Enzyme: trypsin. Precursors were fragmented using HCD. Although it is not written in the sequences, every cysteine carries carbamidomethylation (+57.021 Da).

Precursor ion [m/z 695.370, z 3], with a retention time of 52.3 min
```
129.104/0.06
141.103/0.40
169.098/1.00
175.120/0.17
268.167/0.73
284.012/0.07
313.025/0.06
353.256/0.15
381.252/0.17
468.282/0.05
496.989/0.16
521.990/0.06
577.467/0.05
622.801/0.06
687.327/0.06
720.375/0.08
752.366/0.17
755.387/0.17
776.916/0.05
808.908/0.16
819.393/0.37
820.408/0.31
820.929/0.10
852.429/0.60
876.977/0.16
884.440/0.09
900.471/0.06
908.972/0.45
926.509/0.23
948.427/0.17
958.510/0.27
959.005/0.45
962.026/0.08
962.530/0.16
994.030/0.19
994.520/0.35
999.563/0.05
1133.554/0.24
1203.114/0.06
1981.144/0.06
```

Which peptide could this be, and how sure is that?
PAVISLLEQGKEPWM(ox)VDR - 0.99

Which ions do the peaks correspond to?
a2	141.10
b2	169.10
y1	175.12
b3	268.17
a4	353.26
b4	381.25
b5	468.28
y10-NH3++	622.80
y11-NH3++	687.33
y12-CH4SO++	720.38
y12++	752.37
y6-CH4SO	755.39
y13-CH4SO++	776.92
y13++	808.91
y6	819.39
y14++	852.43
y15-CH4SO++	876.98
y15-NH3++	900.47
y15++	908.97
y16-CH4SO++	926.51
y7	948.43
y16++	958.51
y16++ 13C	959.01
y17-CH4SO++	962.03
y17-CH4SO++ 13C	962.53
y17++	994.03
y9	1133.55